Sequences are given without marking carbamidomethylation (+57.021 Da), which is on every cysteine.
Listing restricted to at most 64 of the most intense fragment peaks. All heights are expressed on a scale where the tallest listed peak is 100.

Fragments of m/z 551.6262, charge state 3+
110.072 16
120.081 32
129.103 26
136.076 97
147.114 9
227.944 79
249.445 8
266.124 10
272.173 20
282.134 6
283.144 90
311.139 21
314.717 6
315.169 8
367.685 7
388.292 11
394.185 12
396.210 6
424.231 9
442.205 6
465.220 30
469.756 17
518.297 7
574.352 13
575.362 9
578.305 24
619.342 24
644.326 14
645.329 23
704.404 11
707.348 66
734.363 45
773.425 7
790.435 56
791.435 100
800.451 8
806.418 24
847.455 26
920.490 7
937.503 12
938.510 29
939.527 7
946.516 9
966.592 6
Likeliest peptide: HQQALEVIDTNKEK - 99%
PTMs: none | Error: +2.3 ppm | Cleavages seen: 10 of 13 | Measured neutral mass: 1651.857 Da | Order not shown by the fragments: H1-Q2, N11-E13
Assigned peaks: 147.11: y1 +K | 518.30: y4 +NKE | 619.34: y5 +T | 734.36: y6 +D | 367.69: y6 2+ | 847.46: y7 +I | 424.23: y7 2+ | 946.52: y8 +V | 266.12: b2 +HQ | 394.19: b3 +Q | 465.22: b4 +A | 578.31: b5 +L | 707.35: b6 +E | 806.42: b7 +V | 129.10: y1-H2O | 110.07: H immonium

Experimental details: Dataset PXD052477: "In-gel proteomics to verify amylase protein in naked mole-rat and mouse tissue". Species in the dataset: Mus musculus and Heterocephalus glaber. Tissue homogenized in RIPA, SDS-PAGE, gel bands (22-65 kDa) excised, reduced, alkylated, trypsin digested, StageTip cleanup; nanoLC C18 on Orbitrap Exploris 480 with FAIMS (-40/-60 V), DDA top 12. Sample details: extract: in-gel tryptic digest. Proteins were subjected to digestion with trypsin. Instrument and fragmentation method: Orbitrap Exploris 480, HCD.